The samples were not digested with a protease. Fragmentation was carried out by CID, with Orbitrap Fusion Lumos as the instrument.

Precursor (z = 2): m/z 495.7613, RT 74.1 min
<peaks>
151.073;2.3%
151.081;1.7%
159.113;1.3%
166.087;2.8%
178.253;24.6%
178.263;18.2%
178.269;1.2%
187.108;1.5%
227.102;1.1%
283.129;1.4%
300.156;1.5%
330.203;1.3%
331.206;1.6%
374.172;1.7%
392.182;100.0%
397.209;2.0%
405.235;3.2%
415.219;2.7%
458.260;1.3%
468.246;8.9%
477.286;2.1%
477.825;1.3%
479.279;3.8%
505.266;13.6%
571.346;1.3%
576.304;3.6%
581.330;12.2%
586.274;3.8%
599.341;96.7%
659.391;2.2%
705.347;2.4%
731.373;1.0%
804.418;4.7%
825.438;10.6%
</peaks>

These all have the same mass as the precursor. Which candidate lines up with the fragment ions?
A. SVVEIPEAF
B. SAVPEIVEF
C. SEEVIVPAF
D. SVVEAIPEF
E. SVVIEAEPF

SVVEAIPEF (D). Matched b and y ions per candidate: 7 for A, 2 for B, 2 for C, 10 for D and 7 for E.

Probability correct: 0.99
Annotated peaks:
- y3, 392.182
- b6, 599.341
- y4, 505.266
- b6-H2O, 581.330
- b8, 825.438
- b5-H2O, 468.246
- y7, 804.418
- y5, 576.304
- y1, 166.087
- b4, 415.219
- y6, 705.347
- b4-H2O, 397.209
- y3-H2O, 374.172
- internal VEA, 300.156
- b2, 187.108
- a2, 159.113
- a6, 571.346
- internal PE, 227.102